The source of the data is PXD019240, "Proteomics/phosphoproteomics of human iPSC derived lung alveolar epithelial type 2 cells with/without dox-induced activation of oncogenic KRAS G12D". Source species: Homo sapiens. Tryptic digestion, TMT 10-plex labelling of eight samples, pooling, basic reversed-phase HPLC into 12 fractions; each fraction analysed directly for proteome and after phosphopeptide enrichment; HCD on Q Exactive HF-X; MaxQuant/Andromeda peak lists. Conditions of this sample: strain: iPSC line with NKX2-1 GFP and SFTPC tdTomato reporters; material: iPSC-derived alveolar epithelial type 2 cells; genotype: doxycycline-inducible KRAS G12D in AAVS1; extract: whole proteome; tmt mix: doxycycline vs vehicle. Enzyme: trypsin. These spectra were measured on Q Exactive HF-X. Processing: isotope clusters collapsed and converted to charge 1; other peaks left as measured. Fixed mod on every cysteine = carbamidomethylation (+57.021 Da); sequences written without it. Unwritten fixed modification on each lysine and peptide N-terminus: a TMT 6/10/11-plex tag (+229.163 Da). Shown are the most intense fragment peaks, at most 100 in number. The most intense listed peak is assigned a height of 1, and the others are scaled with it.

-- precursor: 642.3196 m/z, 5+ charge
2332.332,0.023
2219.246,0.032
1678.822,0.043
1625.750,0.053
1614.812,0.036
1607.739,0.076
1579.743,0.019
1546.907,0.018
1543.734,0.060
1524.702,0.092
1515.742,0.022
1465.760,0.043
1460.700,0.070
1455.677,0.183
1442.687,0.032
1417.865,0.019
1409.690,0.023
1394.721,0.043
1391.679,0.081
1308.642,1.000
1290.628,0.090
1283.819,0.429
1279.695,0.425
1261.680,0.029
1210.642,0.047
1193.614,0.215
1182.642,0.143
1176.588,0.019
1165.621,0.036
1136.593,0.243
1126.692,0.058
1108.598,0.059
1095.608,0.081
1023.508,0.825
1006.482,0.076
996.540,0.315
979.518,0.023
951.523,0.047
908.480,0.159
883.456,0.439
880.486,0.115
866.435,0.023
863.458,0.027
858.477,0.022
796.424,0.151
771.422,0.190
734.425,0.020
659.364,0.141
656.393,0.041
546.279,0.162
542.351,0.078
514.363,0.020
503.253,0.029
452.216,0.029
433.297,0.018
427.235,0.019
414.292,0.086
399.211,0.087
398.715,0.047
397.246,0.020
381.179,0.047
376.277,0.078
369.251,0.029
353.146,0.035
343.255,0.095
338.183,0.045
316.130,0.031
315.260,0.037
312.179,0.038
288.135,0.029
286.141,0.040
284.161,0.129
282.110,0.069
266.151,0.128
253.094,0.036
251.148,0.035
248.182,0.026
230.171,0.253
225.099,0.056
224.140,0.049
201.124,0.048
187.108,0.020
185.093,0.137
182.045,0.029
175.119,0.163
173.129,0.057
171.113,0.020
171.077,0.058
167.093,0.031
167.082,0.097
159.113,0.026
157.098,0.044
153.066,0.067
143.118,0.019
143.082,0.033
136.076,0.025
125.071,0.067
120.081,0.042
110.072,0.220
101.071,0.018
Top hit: IAQNDHDLGDM[+15.9949]STVADPSVISHLFSHR - 99%
Modifications: oxidation on M11; Calculated monoisotopic mass: 3206.5618 Da; Explained intensity: 80%; Bonds covered: 24 of 26; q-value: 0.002; Species: Homo sapiens
Peak assignments: 175.119 -> y1 | 312.179 -> y2 | 399.211 -> y3 | 546.279 -> y4 | 659.364 -> y5 | 796.424 -> y6 | 398.715 -> y6(2+) | 883.456 -> y7 | 996.540 -> y8 | 1095.608 -> y9 | 1182.642 -> y10 | 1279.695 -> y11 | 427.235 -> y11(3+) | 1394.721 -> y12 | 1465.760 -> y13 | 343.255 -> b1 | 414.292 -> b2 | 542.351 -> b3 | 656.393 -> b4 | 771.422 -> b5 | 908.480 -> b6 | 1023.508 -> b7 | 1136.593 -> b8 | 1193.614 -> b9 | 1308.642 -> b10 | 1455.677 -> b11 | 866.435 -> y7-NH3 | 979.518 -> y8-NH3 | 1165.621 -> y10-NH3 | 1261.680 -> y11-H2O | 1006.482 -> b7-NH3 | 503.253 -> b7-H2O(2+) | 1176.588 -> b9-NH3 | 1290.628 -> b10-H2O | 1391.679 -> b11-CH4SO | 1524.702 -> b12-H2O | 1625.750 -> b13-H2O | 1678.822 -> b14-CH4SO | 315.260 -> a1 | 880.486 -> a6 | 1108.598 -> a8 | 143.118 -> LG-CO internal | 157.098 -> PS-CO internal | 159.113 -> SV-CO internal | 167.082 -> PS-H2O internal | 171.113 -> LG internal | 173.129 -> TV-CO internal | 185.093 -> PS internal | 187.108 -> SV internal | 201.124 -> TV internal | 225.099 -> SH internal | 253.094 -> DH internal | 266.151 -> PSV-H2O internal | 284.161 -> PSV internal | 286.141 -> DLG internal | 338.183 -> ISH internal | 397.246 -> PSVI internal | 101.071 -> Q immonium | 110.072 -> H immonium | 120.081 -> F immonium | 230.171 -> intact tag